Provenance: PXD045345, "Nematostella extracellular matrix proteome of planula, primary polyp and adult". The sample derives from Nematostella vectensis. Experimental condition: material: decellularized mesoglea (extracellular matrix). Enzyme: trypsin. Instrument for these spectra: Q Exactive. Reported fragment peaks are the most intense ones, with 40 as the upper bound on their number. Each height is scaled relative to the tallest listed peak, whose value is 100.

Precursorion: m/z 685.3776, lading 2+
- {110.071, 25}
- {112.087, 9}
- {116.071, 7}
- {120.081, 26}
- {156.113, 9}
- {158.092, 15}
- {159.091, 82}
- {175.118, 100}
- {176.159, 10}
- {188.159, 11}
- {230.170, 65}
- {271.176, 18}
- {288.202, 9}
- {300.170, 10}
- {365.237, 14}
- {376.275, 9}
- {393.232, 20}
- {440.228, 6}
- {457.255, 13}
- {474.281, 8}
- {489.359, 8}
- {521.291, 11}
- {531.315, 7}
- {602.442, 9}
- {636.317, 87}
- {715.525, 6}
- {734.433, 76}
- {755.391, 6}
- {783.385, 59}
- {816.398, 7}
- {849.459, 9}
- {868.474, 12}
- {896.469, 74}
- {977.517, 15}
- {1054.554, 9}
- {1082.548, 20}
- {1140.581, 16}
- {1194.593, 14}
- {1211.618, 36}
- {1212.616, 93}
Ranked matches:
- (tmt)-YQDFLWLR (high, 99%)
Molecular formula: C64[13C]4H97N14[15N]O15
Calculated mass: 1368.7393 Da
Precursor mass error: +1.0 ppm
Share of listed intensity explained: 74%
Bonds covered: 7 of 7
Protein match: PX domain-containing protein (NEMVEDRAFT_v1g87802, A7RNQ3)
Location: 66-73
Observed mass: 1368.741 Da
Fragment matches:
175.118	y(1)+
636.317	b(3)+
159.091	imm W
734.433	y(5)+
896.469	b(5)+
230.170	whole tag
783.385	b(4)+
120.081	imm F
393.232	b(1)+
1082.548	b(6)+
271.176	y(2)-NH3+
977.517	y(7)+
158.092	y(1)-NH3+
365.237	a(1)+
457.255	y(3)-NH3+
868.474	a(5)+
521.291	b(2)+
300.170	int LW
1054.554	a(6)+
112.087	imm R-NH3
849.459	y(6)+
288.202	y(2)+
474.281	y(3)+
755.391	a(4)+